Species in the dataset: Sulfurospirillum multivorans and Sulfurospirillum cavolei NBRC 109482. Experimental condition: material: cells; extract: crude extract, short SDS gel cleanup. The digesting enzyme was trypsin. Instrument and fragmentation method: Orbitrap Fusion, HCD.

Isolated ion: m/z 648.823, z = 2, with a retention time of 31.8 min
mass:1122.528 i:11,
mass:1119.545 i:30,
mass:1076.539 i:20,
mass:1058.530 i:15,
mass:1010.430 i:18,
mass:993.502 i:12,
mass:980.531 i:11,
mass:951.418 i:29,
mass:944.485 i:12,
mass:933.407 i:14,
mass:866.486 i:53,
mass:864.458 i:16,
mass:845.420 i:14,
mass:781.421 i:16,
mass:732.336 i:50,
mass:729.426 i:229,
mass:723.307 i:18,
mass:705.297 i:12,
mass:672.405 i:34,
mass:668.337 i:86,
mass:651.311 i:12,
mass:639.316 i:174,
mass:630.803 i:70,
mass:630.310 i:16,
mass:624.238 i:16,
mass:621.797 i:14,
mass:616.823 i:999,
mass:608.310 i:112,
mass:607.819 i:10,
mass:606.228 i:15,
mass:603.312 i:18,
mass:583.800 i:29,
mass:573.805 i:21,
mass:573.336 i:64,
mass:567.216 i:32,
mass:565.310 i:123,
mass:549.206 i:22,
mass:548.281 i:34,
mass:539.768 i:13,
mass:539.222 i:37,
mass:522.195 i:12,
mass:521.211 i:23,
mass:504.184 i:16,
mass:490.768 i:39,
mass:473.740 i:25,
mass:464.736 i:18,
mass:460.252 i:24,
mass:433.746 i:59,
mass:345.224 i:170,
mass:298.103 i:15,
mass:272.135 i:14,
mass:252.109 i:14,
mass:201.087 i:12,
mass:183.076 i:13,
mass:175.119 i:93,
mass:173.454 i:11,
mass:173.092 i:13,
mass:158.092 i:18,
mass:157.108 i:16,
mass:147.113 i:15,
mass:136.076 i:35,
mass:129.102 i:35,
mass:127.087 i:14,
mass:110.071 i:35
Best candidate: RM[Oxidation]EIADIYNR
Conf.: 90%
Intensity explained: 48% | Measured neutral mass: 1295.631 Da | Residues the ladder does not order: R1-M2, I4-D6, Y8-N9
Ions assigned: 616.823 [precursor-CH4SO++], 565.310 [y4], 175.119 [y1], 668.337 [b6-CH4SO], 732.336 [b6], 136.076 [Imm-Y], 548.281 [y4-NH3], 1076.539 [y9-CH4SO], 158.092 [y1-NH3], 157.108 [y1-H2O], 864.458 [y7], 781.421 [b7-CH4SO], 1058.530 [b9-CH4SO], 272.135 [y2-NH3], 845.420 [b7], 944.485 [b8-CH4SO], 993.502 [y8], 1122.528 [b9]
Further peaks fit a co-eluting peptide: EADNHGVLDGIR, charge 2, m/z 648.32; its peaks: 201.087 [b2], 345.224 [y3], 460.252 [y4], 567.216 [b5], 573.336 [y5], 624.238 [b6], 672.405 [y6], 723.307 [b7], 729.426 [y7], 866.486 [y8], 951.418 [b9], 980.531 [y9]